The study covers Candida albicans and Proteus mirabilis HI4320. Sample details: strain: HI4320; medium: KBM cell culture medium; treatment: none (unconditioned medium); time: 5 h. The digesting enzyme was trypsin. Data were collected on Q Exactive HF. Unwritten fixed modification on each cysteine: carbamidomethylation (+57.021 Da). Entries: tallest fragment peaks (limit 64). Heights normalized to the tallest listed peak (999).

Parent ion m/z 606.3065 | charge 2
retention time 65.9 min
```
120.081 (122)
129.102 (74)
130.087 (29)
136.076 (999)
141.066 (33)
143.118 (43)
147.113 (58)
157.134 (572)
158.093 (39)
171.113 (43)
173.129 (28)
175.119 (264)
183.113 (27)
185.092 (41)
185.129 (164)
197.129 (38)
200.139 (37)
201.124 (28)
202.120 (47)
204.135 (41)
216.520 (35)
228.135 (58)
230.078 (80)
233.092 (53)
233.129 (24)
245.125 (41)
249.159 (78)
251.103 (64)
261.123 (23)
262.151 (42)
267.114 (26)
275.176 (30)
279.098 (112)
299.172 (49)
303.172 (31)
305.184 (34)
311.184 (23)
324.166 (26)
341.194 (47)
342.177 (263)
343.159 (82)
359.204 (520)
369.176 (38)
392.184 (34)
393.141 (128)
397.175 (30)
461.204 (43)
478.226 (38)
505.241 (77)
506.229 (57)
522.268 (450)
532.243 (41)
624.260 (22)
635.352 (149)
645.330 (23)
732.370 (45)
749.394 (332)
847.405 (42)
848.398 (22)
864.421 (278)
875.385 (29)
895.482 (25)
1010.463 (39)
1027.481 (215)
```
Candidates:
1. ALYDNLYPSR, probability 0.99
Modifications: none
Formula: C55H82N14O17
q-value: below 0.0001
Protein match: UDP-glucose 6-dehydrogenase (ugd, B4F145)
Location: 148-157
Precursor neutral mass: 1210.598 Da
Residues whose order the peaks leave open: A1-L2
Ions assigned:
y1+ 175.12
y2+ 262.15
y3+ 359.20
y4+ 522.27
y5+ 635.35
y6+ 749.39
y7+ 864.42
y8+ 1027.48
b2+ 185.13
y1-NH3+ 158.09
y2-NH3+ 245.13
y3-H2O+ 341.19
y3-NH3+ 342.18
y4-NH3+ 505.24
y6-NH3+ 732.37
y8-NH3+ 1010.46
a2+ 157.13
int. PS 185.09
int. NL-CO 200.14
int. NL 228.14
int. DN 230.08
int. YP-CO 233.13
int. YD-CO 251.10
int. YP 261.12
int. YD 279.10
int. DNL 343.16
int. LYD 392.18
int. YDN 393.14
int. LYDN 506.23
imm(Y) 136.08